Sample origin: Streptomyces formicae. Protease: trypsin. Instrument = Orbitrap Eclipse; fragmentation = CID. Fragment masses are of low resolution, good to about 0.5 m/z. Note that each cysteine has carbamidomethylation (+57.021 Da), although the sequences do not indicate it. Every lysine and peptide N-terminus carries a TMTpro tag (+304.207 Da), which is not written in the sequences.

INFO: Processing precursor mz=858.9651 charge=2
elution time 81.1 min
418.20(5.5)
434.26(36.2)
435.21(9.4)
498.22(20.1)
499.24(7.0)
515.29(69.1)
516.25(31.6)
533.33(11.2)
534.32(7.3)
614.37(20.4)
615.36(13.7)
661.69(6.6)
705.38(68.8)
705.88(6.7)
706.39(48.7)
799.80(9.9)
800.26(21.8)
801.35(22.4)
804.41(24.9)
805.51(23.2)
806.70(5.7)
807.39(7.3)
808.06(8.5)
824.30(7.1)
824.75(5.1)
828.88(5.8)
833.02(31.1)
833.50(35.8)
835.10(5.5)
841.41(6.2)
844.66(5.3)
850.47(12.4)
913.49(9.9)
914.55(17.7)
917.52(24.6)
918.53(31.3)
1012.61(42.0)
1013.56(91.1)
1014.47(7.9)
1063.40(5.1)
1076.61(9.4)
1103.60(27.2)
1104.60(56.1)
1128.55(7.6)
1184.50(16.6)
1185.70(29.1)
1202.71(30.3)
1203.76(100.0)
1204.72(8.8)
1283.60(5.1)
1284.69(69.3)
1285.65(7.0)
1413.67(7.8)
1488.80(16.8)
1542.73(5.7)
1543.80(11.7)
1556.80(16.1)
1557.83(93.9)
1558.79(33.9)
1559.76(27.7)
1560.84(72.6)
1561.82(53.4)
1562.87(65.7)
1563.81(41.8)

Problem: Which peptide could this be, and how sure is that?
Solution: EVGDVLWVPGGER
Confidence: 99%
Competing matches: n/a

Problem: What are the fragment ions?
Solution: y4 (418.20), y5 (515.29), y6 (614.37), y7 (800.26), y8 (913.49), y9 (1012.61), y11 (1184.50), y12 (1283.60), b1 (434.26), b2 (533.33), b4 (705.38), b5 (804.41), b6 (917.52), b7 (1103.60), b8 (1202.71), b11 (1413.67), b12 (1542.73), y5-NH3 (498.22), b1 iso1 (435.21), y5-NH3 iso1 (499.24), y5 iso1 (516.25)

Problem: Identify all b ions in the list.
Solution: b1, b2, b4, b5, b6, b7, b8, b11 and b12.

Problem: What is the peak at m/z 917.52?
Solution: Ion: b6. m/z: 917.52. Corresponds to the first 6 residues (EVGDVL), charge 1+.

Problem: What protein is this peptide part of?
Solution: Corrinoid adenosyltransferase (KY5_5498c, A0A291QG72), residues 178 to 190 (other genes whose proteins hold it: 1).